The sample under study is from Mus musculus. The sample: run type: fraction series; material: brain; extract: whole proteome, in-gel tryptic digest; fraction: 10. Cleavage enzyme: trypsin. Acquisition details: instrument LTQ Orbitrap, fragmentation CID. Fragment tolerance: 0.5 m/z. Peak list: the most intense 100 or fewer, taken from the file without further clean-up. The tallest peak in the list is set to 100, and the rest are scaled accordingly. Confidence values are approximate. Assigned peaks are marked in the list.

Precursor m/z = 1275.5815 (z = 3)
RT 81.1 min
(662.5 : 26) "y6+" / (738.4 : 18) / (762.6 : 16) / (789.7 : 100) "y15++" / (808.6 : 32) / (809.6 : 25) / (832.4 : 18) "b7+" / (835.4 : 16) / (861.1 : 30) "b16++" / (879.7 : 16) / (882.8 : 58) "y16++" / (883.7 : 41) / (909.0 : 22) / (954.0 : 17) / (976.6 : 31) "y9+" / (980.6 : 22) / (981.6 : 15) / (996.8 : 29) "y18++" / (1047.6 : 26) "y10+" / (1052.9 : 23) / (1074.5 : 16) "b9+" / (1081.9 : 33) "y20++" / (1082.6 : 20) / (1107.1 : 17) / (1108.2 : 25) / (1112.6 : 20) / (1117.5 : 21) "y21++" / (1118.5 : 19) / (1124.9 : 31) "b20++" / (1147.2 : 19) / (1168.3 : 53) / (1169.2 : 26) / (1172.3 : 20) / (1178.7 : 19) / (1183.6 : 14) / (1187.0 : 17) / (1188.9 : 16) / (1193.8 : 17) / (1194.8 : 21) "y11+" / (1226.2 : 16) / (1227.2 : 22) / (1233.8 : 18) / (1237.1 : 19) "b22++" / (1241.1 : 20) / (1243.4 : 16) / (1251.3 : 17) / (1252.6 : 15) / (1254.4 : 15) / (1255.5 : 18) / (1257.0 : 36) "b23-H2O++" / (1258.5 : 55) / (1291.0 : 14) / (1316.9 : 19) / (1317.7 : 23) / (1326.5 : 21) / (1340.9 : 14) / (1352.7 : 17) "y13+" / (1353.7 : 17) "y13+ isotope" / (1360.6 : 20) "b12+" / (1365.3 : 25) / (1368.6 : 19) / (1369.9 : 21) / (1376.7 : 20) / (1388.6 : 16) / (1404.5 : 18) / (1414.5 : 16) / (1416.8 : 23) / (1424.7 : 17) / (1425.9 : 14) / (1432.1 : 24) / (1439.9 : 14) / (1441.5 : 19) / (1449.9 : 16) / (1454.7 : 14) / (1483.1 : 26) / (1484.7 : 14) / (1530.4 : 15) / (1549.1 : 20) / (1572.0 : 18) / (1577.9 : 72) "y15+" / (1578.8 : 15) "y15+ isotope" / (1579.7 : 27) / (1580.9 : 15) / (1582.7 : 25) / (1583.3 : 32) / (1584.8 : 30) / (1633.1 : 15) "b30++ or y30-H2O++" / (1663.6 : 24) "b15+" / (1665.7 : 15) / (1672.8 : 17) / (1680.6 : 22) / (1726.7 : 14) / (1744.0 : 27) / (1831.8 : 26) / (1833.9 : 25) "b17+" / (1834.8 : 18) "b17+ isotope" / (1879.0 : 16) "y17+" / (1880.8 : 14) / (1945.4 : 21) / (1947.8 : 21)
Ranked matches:
  QAIDDDC[Propionamide]NQTGQMTAGLLDWPQGTFASQVTLEGDK, 0.30